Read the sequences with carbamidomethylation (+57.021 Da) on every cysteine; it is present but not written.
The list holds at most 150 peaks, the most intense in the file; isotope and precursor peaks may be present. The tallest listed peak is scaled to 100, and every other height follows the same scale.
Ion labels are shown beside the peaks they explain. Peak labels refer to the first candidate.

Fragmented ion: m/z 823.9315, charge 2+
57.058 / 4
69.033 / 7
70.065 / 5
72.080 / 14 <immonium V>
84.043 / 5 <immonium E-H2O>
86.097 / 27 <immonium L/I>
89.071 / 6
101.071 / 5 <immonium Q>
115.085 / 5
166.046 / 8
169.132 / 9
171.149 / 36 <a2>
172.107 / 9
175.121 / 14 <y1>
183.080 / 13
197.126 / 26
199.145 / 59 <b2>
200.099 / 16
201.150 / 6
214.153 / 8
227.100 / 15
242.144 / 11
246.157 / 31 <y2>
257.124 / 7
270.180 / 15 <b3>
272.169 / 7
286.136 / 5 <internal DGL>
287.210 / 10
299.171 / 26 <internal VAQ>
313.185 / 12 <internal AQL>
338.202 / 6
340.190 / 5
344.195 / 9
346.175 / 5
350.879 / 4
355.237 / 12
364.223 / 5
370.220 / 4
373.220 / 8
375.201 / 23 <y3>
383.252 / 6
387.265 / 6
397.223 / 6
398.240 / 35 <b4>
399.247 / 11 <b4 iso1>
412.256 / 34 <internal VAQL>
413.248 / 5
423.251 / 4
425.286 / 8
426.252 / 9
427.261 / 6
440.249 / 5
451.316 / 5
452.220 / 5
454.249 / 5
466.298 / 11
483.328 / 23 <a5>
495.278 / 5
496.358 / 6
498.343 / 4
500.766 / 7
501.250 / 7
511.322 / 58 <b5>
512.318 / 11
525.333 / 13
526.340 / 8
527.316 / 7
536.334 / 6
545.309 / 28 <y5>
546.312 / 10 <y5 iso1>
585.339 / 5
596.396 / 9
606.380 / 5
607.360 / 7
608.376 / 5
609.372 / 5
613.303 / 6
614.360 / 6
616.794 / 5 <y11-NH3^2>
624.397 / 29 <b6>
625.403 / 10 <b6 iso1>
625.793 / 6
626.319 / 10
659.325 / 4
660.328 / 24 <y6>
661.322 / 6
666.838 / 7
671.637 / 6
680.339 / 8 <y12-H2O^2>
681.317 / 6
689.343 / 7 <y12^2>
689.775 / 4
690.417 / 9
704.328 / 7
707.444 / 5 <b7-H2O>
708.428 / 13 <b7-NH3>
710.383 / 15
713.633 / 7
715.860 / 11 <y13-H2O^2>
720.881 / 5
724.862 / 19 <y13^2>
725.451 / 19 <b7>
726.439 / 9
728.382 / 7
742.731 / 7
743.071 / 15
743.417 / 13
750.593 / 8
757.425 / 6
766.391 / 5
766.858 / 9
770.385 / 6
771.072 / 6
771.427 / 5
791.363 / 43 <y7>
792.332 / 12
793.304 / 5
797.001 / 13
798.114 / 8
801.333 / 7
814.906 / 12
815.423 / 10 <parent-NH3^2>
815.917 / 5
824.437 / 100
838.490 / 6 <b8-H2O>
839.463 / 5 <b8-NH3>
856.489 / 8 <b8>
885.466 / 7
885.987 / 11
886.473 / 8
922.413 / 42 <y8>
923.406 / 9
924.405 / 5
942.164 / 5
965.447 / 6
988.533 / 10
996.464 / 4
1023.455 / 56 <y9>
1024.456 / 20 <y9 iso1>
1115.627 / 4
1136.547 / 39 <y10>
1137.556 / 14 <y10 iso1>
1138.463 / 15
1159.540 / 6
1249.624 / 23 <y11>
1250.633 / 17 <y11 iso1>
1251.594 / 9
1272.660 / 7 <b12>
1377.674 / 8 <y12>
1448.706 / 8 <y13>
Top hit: VVAQLLTMMDGLEAR (99%)
Modified residues: none | Molecular formula: C70H123N19O22S2 | Protein: AAA family ATPase (aaa, I3R764) | Residues: 309-323 | Organism: Haloferax mediterranei | Residues the ladder does not order: G11-L12

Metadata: The sample originates from Haloferax mediterranei ATCC 33500. Sample conditions: strain: R-4 (ATCC 33500); material: membrane fraction (detergent micelles); genotype: wild type; treatment: anaerobic with 50 mM nitrate (denitrifying); time: 6 days anaerobic incubation; medium: 20% salt water with 0.5% yeast extract; extract: Triton X-100 solubilised membrane proteins; method: reversed-phase peptide LC, positive ESI QTOF, Auto MS/MS. Proteins were cut into peptides with trypsin. Fragmented by CID.